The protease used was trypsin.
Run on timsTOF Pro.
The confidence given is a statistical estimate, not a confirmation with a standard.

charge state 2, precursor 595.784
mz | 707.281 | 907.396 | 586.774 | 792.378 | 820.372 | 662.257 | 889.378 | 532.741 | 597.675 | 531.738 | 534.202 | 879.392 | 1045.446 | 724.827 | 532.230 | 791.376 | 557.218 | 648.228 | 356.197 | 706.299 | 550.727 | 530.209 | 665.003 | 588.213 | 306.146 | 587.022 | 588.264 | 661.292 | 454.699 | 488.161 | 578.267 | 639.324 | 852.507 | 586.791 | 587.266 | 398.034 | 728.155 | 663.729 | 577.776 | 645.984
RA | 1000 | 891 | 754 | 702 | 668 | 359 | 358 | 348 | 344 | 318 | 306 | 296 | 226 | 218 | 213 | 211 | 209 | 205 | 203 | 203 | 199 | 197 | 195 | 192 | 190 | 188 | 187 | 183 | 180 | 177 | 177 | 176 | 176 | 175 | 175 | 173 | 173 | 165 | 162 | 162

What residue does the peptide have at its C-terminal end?
Lysine [K].

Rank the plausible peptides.
RNEC(cam)FLSHK (prob. 95%)

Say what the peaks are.
791.376: y6; 707.281: b5; 820.372: b6; 907.396: b7; 792.378: a6; 586.791: precursor-H2O²⁺; 587.266: precursor-NH3²⁺

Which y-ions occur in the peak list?
y6.

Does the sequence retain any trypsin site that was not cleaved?
Uncut after R1; total 1.

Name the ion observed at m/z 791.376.
Identity of m/z 791.376: y6 - the last 6 residues (CFLSHK), charge 1+.